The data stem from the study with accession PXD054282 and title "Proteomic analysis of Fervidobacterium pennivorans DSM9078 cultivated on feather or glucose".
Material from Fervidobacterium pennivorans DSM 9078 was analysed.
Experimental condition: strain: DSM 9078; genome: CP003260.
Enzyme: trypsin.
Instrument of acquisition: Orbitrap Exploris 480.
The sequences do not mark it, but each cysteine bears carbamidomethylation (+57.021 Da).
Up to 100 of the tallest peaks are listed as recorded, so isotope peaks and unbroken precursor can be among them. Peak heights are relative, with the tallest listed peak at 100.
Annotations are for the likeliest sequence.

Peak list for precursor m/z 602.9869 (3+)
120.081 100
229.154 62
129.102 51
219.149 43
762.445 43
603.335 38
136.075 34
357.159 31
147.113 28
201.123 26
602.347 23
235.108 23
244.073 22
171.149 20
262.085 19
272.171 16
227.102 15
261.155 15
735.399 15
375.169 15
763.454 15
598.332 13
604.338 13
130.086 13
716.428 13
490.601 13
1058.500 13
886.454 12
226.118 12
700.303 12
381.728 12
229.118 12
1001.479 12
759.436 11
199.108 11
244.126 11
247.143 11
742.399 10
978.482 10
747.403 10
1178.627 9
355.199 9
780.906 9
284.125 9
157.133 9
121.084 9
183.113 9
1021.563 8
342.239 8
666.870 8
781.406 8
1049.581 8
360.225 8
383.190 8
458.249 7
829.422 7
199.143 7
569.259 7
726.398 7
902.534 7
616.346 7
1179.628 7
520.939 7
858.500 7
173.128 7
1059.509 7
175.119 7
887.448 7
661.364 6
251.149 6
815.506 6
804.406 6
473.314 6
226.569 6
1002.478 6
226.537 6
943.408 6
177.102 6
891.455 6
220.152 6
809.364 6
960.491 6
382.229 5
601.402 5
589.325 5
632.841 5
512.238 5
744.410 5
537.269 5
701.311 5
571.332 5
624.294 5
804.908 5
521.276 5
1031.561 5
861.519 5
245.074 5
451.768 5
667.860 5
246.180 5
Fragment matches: {"147.11": "y1 +K", "246.18": "y2 +V", "762.45": "y7", "381.73": "y7++", "861.52": "y8 +V", "1049.58": "y10 +GM", "1178.63": "y11 +E", "667.86": "y13++ +GV", "780.91": "y15++ +PE", "520.94": "y15+++", "247.14": "b2 +FV", "129.10": "y1-H2O", "130.09": "y1-NH3", "229.15": "y2-NH3", "219.15": "a2", "284.13": "internal PEG", "383.19": "internal VPEG", "512.24": "internal PEGVE", "569.26": "internal PEGVEG", "616.35": "internal PYKGAV", "120.08": "immonium F", "136.08": "immonium Y", "121.08": "immonium F iso1", "220.15": "a2 iso1", "382.23": "y7++ iso1", "521.28": "y15+++ iso1", "763.45": "y7 iso1", "781.41": "y15++ iso1", "1179.63": "y11 iso1"}
Sequence: FVPEGVEGMVPYKGAVK, 99%
Molecular formula: C84H131N19O23S
Mass error: +0.2 ppm
Intensity explained: 42%
Bond coverage: 8 of 16
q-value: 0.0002
Organism: Fervidobacterium pennivorans
Observed mass: 1805.939 Da
Residues the ladder does not order: F1-V2, P3-E4, G5-V6, G8-M9, P11-A15